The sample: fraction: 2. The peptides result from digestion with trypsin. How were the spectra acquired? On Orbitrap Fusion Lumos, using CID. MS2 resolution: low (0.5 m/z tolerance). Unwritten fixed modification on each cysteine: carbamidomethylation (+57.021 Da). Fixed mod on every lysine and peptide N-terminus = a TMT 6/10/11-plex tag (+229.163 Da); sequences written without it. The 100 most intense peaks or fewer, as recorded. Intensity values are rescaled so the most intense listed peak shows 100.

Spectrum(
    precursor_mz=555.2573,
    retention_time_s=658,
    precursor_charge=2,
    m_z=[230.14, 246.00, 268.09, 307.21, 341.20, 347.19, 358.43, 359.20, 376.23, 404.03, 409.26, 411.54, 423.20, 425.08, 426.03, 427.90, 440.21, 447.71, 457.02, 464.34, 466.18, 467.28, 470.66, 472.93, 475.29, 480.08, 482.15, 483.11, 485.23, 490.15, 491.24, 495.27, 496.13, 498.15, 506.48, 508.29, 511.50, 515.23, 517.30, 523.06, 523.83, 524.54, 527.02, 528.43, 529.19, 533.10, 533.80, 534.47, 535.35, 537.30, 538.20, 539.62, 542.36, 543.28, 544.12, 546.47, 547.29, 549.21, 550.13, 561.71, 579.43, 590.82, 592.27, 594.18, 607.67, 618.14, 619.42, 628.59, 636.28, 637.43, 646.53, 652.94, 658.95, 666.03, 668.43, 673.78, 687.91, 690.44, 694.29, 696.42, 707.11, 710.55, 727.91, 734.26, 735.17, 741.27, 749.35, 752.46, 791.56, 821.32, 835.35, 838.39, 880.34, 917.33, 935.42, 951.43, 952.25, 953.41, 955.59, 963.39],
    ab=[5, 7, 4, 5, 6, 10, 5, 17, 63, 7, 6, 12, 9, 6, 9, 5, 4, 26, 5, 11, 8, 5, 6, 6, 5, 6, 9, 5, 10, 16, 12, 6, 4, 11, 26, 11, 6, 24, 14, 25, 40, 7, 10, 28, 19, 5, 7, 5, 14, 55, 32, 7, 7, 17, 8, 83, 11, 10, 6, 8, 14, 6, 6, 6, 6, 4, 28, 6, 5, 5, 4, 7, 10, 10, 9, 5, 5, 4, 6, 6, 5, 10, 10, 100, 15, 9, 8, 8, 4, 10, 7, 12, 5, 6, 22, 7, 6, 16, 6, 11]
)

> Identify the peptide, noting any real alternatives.
EMEDSNR
P(correct): 95%
Not ruled out: none found

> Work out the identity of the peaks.
376.23 = y3 +SNR, 491.24 = y4 +D, 359.20 = b1 +E, 490.15 = b2 +M, 619.42 = b3 +E, 734.26 = b4 +D, 821.32 = b5 +S, 935.42 = b6 +N, 917.33 = b6-H2O, 546.47 = precursor-H2O^2+, 735.17 = b4 M+1

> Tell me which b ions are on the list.
b1, b2, b3, b4, b5 and b6.

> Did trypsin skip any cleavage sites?
None present.

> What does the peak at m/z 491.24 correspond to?
What appears at m/z 491.24 is y4, namely the last 4 residues (DSNR), charge 1+.

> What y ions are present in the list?
y3 and y4.